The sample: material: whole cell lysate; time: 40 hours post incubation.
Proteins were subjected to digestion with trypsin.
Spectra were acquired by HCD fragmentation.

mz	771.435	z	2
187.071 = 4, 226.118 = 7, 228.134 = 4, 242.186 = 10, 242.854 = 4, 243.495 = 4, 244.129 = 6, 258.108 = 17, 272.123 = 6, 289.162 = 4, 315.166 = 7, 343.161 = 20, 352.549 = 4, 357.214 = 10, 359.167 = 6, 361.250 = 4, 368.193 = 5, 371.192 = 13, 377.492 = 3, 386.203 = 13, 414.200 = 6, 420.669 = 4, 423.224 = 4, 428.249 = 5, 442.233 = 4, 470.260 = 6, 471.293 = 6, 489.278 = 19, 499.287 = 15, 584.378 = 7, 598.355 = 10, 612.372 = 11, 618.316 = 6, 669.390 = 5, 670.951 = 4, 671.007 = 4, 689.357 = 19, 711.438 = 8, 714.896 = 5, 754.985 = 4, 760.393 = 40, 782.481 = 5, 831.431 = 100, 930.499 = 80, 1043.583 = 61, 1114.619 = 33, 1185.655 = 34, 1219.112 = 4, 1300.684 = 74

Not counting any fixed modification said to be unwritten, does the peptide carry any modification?
Negative.

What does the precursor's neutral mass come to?
M = (m/z − 1.00728) × 2 = 1540.855 Da.

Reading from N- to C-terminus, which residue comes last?
Arginine [R].

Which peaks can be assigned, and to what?
289.162: y(2) +NR
489.278: y(4) +LS
618.316: y(5) +E
689.357: y(6) +A
760.393: y(7) +A
831.431: y(8) +A
930.499: y(9) +V
1043.583: y(10) +L
1114.619: y(11) +A
1185.655: y(12) +A
1300.684: y(13) +D
714.896: y(14)^2 +K
242.186: b(2) +IK
357.214: b(3) +D
428.249: b(4) +A
499.287: b(5) +A
612.372: b(6) +L
711.438: b(7) +V
782.481: b(8) +A
359.167: y(3)-17
471.293: a(5)
584.378: a(6)
187.071: internal-DA
244.129: internal-KD
258.108: internal-DAA
272.123: internal-AAE
315.166: internal-KDA
343.161: internal-AAAE
371.192: internal-DAAL
386.203: internal-KDAA

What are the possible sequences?
1) IKDAALVAAAELSNR (99%)

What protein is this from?
Probable chaperone protein ClpB 2 (clpB2, Q8KA87), residues 368 to 382.